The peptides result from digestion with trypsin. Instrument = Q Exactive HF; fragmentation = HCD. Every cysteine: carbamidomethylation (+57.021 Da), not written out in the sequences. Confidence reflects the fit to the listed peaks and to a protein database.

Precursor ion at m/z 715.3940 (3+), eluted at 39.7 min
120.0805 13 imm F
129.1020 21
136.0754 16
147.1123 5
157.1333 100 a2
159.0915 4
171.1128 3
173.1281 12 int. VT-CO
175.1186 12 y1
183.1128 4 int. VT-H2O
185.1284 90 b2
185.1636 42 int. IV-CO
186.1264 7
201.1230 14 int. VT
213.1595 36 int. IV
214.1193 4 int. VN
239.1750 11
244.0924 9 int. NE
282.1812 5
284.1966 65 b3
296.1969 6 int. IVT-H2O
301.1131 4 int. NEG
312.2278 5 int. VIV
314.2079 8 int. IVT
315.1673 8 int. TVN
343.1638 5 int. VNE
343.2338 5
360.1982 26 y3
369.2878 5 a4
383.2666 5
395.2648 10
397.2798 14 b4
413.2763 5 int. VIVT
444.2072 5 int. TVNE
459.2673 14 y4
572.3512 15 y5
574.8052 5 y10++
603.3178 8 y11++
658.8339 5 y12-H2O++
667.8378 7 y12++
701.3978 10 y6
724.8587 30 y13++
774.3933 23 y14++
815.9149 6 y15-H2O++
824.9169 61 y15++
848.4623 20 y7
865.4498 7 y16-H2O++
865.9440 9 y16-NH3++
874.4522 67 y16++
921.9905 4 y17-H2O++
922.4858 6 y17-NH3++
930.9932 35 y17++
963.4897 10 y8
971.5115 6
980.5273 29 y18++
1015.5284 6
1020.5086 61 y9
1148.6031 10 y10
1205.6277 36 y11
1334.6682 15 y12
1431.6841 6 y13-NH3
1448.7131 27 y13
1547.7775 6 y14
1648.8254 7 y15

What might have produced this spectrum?
AIVIVTVNEGKGDFELVGQR (confident)

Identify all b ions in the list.
b2, b3 and b4.

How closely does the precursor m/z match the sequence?
m/z calculated: 715.3952. Resulting error: -1.7 ppm.